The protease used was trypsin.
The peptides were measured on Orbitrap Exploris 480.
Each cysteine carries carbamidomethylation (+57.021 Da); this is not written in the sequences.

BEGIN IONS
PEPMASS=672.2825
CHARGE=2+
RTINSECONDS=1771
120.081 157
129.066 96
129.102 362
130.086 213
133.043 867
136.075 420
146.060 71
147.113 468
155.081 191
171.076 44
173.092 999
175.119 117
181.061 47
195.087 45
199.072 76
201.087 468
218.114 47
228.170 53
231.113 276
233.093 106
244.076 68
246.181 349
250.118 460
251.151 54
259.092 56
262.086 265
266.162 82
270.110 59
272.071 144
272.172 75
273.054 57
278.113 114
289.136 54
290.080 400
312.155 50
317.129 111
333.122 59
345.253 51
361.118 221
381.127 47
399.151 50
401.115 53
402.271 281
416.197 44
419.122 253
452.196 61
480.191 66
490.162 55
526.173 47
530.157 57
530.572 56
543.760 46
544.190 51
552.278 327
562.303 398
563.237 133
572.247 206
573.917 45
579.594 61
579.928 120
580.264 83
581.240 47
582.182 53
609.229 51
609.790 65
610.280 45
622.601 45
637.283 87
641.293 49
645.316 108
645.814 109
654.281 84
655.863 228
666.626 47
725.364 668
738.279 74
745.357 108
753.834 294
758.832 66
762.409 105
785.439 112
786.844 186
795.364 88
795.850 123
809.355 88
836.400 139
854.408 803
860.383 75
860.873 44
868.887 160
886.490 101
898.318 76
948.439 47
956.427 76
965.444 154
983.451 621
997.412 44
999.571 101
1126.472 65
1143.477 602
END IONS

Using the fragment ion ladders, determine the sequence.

The neutral mass of the precursor (m/z 672.2825, 2+) is 1342.550 Da.

y ladder as read from the C-terminus, with water plus a proton (19.018) as the base:
y1 147.113: +128.095 = K
y2 246.181: +99.068 = V
y3 345.253: +99.072 = V
y4 402.271: +57.018 = G
y5 562.303: +160.032 = C(+57.02)
y6 725.364: +163.061 = Y
y7 854.408: +129.044 = E
y8 983.451: +129.043 = E
y9 1143.477: +160.026 = C(+57.02)
The whole peptide (MH+) lies 200.08 above the last y ion, matching perhaps A + E (order unknown)

From a start of one proton (1.007), the b ions read from the N-terminal end:
b2 201.087: +200.080 = perhaps A + E (order unknown)
b3 361.118: +160.031 = C(+57.02)
b4 490.162: +129.044 = E

Putting the steps together: <200.080>CEEYCGVVK. This is not a full sequence.

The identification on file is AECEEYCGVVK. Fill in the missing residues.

AE accounts for the 200.080 gap (calc. 200.080).
Its calculated mass is 1342.553 Da, and the precursor gives 1342.550.

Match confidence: 99%
Fragment assignments: 147.11: y1; 246.18: y2; 345.25: y3; 402.27: y4; 562.30: y5; 725.36: y6; 854.41: y7; 983.45: y8; 1143.48: y9; 572.25: y9²⁺; 201.09: b2; 361.12: b3; 490.16: b4; 129.10: y1-H2O; 130.09: y1-NH3; 228.17: y2-H2O; 836.40: y7-H2O; 965.44: y8-H2O; 563.24: y9-H2O²⁺; 173.09: a2; 333.12: a3; 259.09: internal-EE; 262.09: internal-EC-CO; 272.07: internal-EC-H2O; 290.08: internal-EC; 317.13: internal-CGV; 401.12: internal-ECE-H2O; 416.20: internal-CGVV; 419.12: internal-ECE; 480.19: internal-YCGV; 133.04: imm C(cam); 136.08: imm Y